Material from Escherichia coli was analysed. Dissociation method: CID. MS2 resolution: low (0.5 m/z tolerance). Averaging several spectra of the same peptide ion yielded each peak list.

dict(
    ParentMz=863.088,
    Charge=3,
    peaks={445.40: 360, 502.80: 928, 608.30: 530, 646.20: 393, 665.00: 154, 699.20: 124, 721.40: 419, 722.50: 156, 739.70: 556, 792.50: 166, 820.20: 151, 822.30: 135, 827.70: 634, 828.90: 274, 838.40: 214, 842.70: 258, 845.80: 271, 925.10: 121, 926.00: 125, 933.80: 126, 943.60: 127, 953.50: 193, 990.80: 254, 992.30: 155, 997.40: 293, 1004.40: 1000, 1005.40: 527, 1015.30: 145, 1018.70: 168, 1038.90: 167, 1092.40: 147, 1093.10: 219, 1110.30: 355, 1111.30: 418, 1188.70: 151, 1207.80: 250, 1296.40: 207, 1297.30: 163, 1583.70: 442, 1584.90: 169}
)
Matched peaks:
  1004.40 y9
  502.80 y9 2+
  739.70 y13 2+
  608.30 y5
  1005.40 y9 isotope
  1583.70 b14
  721.40 y6
  646.20 y12 2+
  445.40 y4
  1110.30 b10
  997.40 b9
  990.80 b18 2+
  1296.40 b11
  1018.70 y18 2+
  792.50 b14 2+
  1297.30 b11 isotope
  722.50 y6 isotope
  820.20 y7
  1092.40 b10-H2O
  933.80 b17 2+
  699.20 b12 2+
  925.10 b17-H2O 2+
What it could be:
#1 EYASTIM[+15.9949]NAIWTGEPSVIYGNVR: 0.99
Chemical formula: C115H175N29O37S
Theoretical neutral mass: 2586.2424 Da
Intensity explained: 65%
Bond coverage: 10 of 22
Species: Escherichia coli